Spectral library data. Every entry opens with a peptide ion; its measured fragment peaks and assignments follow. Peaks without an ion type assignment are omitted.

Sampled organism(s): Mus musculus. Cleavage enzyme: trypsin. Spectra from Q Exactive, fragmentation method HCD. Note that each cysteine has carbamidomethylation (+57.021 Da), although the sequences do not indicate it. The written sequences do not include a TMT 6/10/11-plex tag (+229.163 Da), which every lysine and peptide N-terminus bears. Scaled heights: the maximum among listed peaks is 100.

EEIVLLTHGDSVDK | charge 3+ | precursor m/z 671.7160
mz 110.072; y 100; id immonium H
mz 167.093; y 7; id HG-28 internal
mz 195.088; y 15; id HG internal
mz 211.119; y 3; id TH-28 internal
mz 215.140; y 2; id LT internal
mz 221.104; y 2; id TH-18 internal
mz 230.171; y 39; id whole tag
mz 239.114; y 8; id TH internal
mz 296.136; y 2; id THG internal
mz 310.115; y 6; id HGD internal
mz 331.218; y 3; id a1
mz 359.213; y 7; id b1
mz 376.276; y 58; id y1
mz 411.162; y 2; id THGD internal
mz 460.261; y 3; id a2
mz 488.256; y 30; id b2
mz 491.303; y 20; id y2
mz 493.759; y 8; id y7^2
mz 573.345; y 5; id a3
mz 590.372; y 8; id y3
mz 601.340; y 38; id b3
mz 668.870; y 2; id b10^2
mz 669.374; y 2; id b10^2 iso1
mz 677.403; y 21; id y4
mz 700.408; y 61; id b4
mz 792.431; y 8; id y5
mz 813.492; y 48; id b5
mz 831.443; y 2; id y6-18
mz 849.452; y 27; id y6
mz 926.576; y 14; id b6
mz 986.516; y 5; id y7
mz 1009.614; y 7; id b7-18
mz 1027.622; y 5; id b7
mz 1087.558; y 2; id y8
How sure: 99%

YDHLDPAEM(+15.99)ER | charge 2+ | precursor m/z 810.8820
mz 102.055; y 9; id immonium E
mz 110.072; y 7; id immonium H
mz 136.076; y 9; id immonium Y
mz 158.093; y 6; id y1-17
mz 175.119; y 34; id y1
mz 230.171; y 42; id whole tag
mz 298.140; y 20; id PAE internal
mz 387.199; y 7; id y3-64
mz 393.233; y 8; id b1
mz 508.262; y 49; id b2
mz 645.321; y 18; id b3
mz 684.332; y 100; id y6-64
mz 748.327; y 6; id y6
mz 873.433; y 39; id b5
How sure: 99%